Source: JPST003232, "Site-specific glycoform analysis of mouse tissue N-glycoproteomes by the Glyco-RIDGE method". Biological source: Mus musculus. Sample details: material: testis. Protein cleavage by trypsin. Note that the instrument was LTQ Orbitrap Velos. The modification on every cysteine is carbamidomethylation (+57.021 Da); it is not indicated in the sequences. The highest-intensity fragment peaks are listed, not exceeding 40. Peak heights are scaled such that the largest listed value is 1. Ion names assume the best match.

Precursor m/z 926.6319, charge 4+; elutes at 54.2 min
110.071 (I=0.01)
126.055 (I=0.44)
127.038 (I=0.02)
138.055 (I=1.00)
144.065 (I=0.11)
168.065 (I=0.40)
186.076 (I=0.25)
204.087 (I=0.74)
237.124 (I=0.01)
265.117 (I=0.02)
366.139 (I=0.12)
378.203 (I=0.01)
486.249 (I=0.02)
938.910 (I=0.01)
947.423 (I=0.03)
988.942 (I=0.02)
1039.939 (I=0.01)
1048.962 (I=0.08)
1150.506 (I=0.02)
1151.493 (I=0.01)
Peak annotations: 138.055 [oxonium HexNAc fragment], 204.087 [oxonium HexNAc], 168.065 [oxonium HexNAc-2H2O], 186.076 [oxonium HexNAc-H2O], 366.139 [oxonium HexHexNAc], 144.065 [oxonium HexNAc fragment], 1048.962 [Y1 2+], 947.423 [Y0 2+], 265.117 [b2], 486.249 [y4], 1150.506 [Y2 2+], 378.203 [b3], 237.124 [a2], 110.071 [imm. H]
Rank 1: TYLFGHEENSTEHAMK, glycosylated (about 1810 Da of glycan, composition uncertain) (0.90)